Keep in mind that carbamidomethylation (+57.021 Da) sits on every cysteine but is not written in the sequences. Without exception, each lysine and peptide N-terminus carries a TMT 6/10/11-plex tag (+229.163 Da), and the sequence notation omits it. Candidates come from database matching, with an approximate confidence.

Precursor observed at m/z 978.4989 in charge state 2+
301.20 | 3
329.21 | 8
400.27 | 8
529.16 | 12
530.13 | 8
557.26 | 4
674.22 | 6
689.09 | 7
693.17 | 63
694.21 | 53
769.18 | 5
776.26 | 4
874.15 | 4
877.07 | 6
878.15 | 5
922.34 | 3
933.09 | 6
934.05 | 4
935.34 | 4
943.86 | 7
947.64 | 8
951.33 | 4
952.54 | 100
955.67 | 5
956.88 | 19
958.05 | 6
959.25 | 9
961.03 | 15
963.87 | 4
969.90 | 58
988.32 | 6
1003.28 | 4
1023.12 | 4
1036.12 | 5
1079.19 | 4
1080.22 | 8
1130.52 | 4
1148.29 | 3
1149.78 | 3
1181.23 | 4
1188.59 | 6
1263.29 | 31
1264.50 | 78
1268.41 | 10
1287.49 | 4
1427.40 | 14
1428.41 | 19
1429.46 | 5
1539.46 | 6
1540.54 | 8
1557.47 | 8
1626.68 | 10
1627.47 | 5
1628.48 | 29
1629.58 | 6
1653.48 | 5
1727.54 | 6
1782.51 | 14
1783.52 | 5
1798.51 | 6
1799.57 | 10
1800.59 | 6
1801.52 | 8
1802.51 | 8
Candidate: VAECSTGTLDYILER
Probability: 0.99
Calculated monoisotopic mass: 1954.9873 Da
Share of listed intensity explained: 20%
Bonds covered: 8 of 14
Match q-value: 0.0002
Protein match: Alpha-ketoglutarate-dependent dioxygenase FTO (Fto, Q8BGW1)
Location: 320-334
Protein's organism: Mus musculus
Residues whose order the peaks leave open: G7-L9, Y11-R15
Peak assignments:
* 693.17 = y5
* 1263.29 = b10
* 1427.40 = y12
* 529.16 = b3
* 329.21 = b1
* 400.27 = b2
* 689.09 = b4
* 877.07 = b6
* 1130.52 = b9-H2O
* 776.26 = b5
* 301.20 = a1
* 1148.29 = b9

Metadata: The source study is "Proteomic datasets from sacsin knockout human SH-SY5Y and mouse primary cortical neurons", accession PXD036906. Organism: Mus musculus. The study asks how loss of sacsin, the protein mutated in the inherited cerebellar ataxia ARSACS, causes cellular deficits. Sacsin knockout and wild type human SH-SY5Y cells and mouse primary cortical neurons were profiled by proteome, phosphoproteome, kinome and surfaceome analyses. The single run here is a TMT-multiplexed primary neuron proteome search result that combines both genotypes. The sample was digested using trypsin. Dissociation method: CID. Fragment masses are of low resolution, good to about 0.5 m/z.